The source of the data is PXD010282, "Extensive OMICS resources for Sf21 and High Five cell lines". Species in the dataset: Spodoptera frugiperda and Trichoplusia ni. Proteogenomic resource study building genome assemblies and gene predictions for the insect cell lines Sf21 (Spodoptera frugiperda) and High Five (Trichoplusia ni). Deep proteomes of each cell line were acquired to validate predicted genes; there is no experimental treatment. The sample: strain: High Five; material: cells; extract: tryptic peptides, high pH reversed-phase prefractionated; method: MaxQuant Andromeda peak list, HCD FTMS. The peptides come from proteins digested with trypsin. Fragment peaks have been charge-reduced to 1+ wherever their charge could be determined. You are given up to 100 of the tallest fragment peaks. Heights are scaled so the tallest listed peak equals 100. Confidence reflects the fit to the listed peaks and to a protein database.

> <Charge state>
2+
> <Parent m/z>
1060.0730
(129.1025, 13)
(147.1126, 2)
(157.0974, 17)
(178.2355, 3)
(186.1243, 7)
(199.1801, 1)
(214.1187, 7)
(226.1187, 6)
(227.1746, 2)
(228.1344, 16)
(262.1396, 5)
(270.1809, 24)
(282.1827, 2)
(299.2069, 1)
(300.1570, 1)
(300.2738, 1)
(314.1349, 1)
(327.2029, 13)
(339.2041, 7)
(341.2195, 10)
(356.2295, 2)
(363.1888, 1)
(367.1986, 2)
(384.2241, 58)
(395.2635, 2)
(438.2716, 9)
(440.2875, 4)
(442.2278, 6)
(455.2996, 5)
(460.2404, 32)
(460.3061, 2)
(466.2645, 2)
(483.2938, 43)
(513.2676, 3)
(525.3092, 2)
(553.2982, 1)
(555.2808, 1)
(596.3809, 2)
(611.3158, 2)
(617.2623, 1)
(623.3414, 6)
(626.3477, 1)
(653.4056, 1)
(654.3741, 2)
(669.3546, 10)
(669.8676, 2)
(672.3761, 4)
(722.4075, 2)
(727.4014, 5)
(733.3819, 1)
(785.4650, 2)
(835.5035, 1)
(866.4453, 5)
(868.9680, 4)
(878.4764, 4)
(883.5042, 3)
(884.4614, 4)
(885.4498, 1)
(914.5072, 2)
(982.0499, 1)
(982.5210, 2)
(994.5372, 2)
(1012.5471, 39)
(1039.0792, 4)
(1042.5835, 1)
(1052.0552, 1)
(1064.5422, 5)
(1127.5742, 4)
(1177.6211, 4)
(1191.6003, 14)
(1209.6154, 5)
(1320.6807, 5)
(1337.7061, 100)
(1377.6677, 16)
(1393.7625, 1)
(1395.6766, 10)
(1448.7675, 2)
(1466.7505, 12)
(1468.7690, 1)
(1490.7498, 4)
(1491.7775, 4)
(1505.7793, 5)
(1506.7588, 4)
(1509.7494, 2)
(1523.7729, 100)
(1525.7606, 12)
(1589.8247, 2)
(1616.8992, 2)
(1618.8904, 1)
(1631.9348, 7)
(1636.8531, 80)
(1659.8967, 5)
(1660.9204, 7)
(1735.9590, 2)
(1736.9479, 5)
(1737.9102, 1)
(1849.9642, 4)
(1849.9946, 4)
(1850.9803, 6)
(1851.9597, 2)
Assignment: (carb)-IINVIGEPIDERGPIPTDK - 90%
Modified residues: carbamylation on the N-terminus | Monoisotopic mass: 2118.1321 Da | Mass error: -0.3 ppm | Intensity explained: 75% | Bonds covered: 15 of 18 | Neutral mass: 2118.131 Da | Residues the ladder does not order: P8-I9, G13-I15
Interpreted peaks: [(129.1025, "a1"), (147.1126, "y1"), (157.0974, "b1"), (186.1243, "internal NV-CO"), (214.1187, "internal NV"), (228.1344, "internal IN"), (262.1396, "y2"), (270.1809, "b2"), (300.1570, "internal IGE"), (314.1349, "internal PTD"), (327.2029, "internal INV"), (356.2295, "a3"), (363.1888, "y3"), (367.1986, "b3-NH3"), (384.2241, "b3"), (440.2875, "internal INVI"), (442.2278, "y4-H2O"), (455.2996, "a4"), (460.2404, "y4"), (466.2645, "b4-NH3"), (483.2938, "b4"), (555.2808, "y10-H2O 2+"), (596.3809, "b5"), (611.3158, "internal PIDER"), (653.4056, "b6"), (669.3546, "y12 2+"), (727.4014, "y7"), (883.5042, "y8"), (994.5372, "y9-H2O"), (1012.5471, "y9"), (1127.5742, "y10"), (1320.6807, "y12-NH3"), (1337.7061, "y12"), (1466.7505, "y13"), (1505.7793, "y14-H2O"), (1506.7588, "y14-NH3"), (1523.7729, "y14"), (1636.8531, "y15"), (1659.8967, "b15"), (1849.9642, "y17"), (1850.9803, "y17 iso1")]